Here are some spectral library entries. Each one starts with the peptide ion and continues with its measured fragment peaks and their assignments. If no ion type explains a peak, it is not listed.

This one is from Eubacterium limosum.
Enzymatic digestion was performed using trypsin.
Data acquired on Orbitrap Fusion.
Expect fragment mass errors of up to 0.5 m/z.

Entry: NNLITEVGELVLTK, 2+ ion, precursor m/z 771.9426
342.1 Th, 36 b3
361.2 Th, 21 y3
455.2 Th, 22 b4
460.4 Th, 17 y4
702.3 Th, 14 y6
759.4 Th, 65 y7
760.5 Th, 16 y7 isotope
762.7 Th, 31 prec-H2O(2+)
784.5 Th, 6 b7
841.3 Th, 12 b8
858.5 Th, 25 y8
987.5 Th, 15 y9
988.5 Th, 7 y9 isotope
1083.6 Th, 18 b10
1088.6 Th, 100 y10
1089.6 Th, 34 y10 isotope
1182.6 Th, 31 b11
1183.5 Th, 17 b11 isotope
1201.6 Th, 39 y11
1202.7 Th, 17 y11 isotope
1295.6 Th, 12 b12
1296.6 Th, 8 b12 isotope
1314.7 Th, 7 y12
1315.7 Th, 7 y12 isotope
1396.6 Th, 8 b13
Conf.: 99%

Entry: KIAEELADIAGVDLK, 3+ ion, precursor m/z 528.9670
260.1 Th, 10 y2
357.3 Th, 10 y3-H2O
375.2 Th, 13 y3
435.8 Th, 13 b8(2+)
442.2 Th, 9 b4
474.2 Th, 10 y4
492.4 Th, 100 b9(2+)
523.0 Th, 95 prec-H2O(3+)
556.4 Th, 13 b11(2+)
602.4 Th, 56 y6
603.3 Th, 17 y6 isotope
605.9 Th, 13 b12(2+)
870.4 Th, 15 b8
Conf.: 99%

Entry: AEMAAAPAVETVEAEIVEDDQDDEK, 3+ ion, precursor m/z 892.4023
403.2 Th, 9 b4
474.2 Th, 20 b5
506.3 Th, 10 y4
545.2 Th, 58 b6
546.2 Th, 10 b6 isotope
735.8 Th, 12 b15(2+)
749.3 Th, 19 y6
792.5 Th, 54 b16(2+)
812.3 Th, 19 b9
842.0 Th, 33 b17(2+)
864.3 Th, 47 y7
865.3 Th, 13 y7 isotope
932.7 Th, 10 y16(2+)
975.3 Th, 15 y8-H2O
993.3 Th, 48 y8
994.3 Th, 25 y8 isotope
1066.1 Th, 100 y19(2+)
1092.4 Th, 33 y9
1093.3 Th, 18 y9 isotope
1101.6 Th, 42 y20(2+)
1137.2 Th, 30 y21(2+)
1141.5 Th, 12 b12
1172.7 Th, 24 y22(2+)
1238.3 Th, 13 y23(2+)
1470.7 Th, 11 b15
1471.6 Th, 9 b15 isotope
1583.6 Th, 10 b16
Conf.: 99%